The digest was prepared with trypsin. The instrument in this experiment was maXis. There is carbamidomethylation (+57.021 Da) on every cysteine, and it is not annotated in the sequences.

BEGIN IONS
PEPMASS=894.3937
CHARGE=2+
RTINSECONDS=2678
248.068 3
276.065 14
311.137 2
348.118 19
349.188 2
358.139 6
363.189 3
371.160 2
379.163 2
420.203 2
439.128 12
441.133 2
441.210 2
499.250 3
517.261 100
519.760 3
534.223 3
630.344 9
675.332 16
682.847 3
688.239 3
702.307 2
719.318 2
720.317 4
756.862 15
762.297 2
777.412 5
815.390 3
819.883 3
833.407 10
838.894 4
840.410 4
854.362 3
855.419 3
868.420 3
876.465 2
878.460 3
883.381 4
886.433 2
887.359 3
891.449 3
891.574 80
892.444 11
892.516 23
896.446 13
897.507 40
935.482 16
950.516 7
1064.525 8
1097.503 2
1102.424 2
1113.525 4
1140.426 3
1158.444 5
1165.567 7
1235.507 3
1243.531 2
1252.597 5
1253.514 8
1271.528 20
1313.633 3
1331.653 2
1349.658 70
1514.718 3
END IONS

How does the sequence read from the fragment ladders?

The precursor has m/z 894.3937 and charge 2+, which gives a neutral mass of 1786.773 Da.

y-ion ladder, read starting at the C-terminus, from H2O plus a proton (19.018):
y? 363.189: +344.171 = a gap of unknown composition
y? 420.203: +57.014 = G
y? 517.261: +97.058 = P
y? 630.344: +113.083 = L/I
y? 777.412: +147.068 = F
y? 878.460: +101.048 = T
y? 935.482: +57.022 = G
y? 1064.525: +129.043 = E
y? 1165.567: +101.042 = T
y? 1252.597: +87.030 = S
y? 1349.658: +97.061 = P
From: last y ion; to: whole peptide (MH+); difference: 438.12 = a gap of unknown composition

For the b series, read from the N-terminus and start from a proton (1.007):
b2 276.065: +275.058 = perhaps C(+57.02) + D (order unknown)
b3 439.128: +163.063 = Y
b? 1158.444: +719.316 = a gap of unknown composition
b? 1271.528: +113.084 = L/I

Reading, N- to C-terminus: [gap 275.058]YPSTEGTFLPG[gap 344.171] (unresolved stretches are given as masses). Any L could be I.

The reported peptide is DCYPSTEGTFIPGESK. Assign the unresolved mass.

275.058: DC(cam), 275.058 by calculation
344.171: ESK, 344.170 by calculation
Calculated mass 1786.772 Da; observed 1786.773 Da.

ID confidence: confident, 99%
What each peak is:
517.261  y5
1349.658  y13
1271.528  b11
675.332  y13(2+)
935.482  y9
756.862  y14(2+)
276.065  b2
439.128  b3
630.344  y6
1064.525  y10
1253.514  b11-H2O
1165.567  y11
1252.597  y12
777.412  y7
1158.444  b10
499.250  y5-H2O
363.189  y3
878.460  y8
1140.426  b10-H2O
248.068  a2
1243.531  a11
420.203  y4
1331.653  y13-H2O